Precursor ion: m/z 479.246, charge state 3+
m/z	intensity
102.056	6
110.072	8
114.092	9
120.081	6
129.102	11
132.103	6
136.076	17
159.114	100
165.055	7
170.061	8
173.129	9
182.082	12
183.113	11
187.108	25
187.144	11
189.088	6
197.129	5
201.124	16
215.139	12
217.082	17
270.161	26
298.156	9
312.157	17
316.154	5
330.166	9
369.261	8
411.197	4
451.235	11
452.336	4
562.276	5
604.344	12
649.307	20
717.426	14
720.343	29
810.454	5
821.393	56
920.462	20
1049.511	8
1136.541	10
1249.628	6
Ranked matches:
* SVLSEVTASSRHY, very strong
Calculated mass: 1434.7103 Da | Intensity explained: 72% | Backbone bonds with an ion: 9 of 12 | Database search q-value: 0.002 | From protein: Armadillo repeat-containing protein 8 (ARMC8, Q8IUR7) | Position in protein: 12-24 | Order not fixed by the main ion series: S1-V2, S10-H12
Annotation: y1+ +Y (182.082), y4+ +SRH (562.276), y5+ +S (649.307), y6+ +A (720.343), y7+ +T (821.393), y7++ (411.197), y8+ +V (920.462), y9+ +E (1049.511), y10+ +S (1136.541), y11+ +L (1249.628), b2+ +SV (187.108), y5-H2O++ (316.154), a2+ (159.114), int(LS-CO) (173.129), int(LS-H2O) (183.113), int(SE-CO) (189.088), int(LS) (201.124), int(SE) (217.082), int(LSE-H2O) (312.157), int(LSE) (330.166), imm E (102.056), imm H (110.072), imm Y (136.076)

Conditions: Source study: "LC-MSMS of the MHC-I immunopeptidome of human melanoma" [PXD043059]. The sample comes from Homo sapiens. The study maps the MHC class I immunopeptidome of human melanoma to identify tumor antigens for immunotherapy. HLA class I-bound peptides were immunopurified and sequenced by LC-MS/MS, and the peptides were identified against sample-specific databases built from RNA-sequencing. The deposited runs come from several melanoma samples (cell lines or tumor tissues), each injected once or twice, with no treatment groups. Recorded for this sample: extract: MHC class I immunoprecipitated peptides. No protease step here; the peptides were measured undigested. Acquired on orbitrap.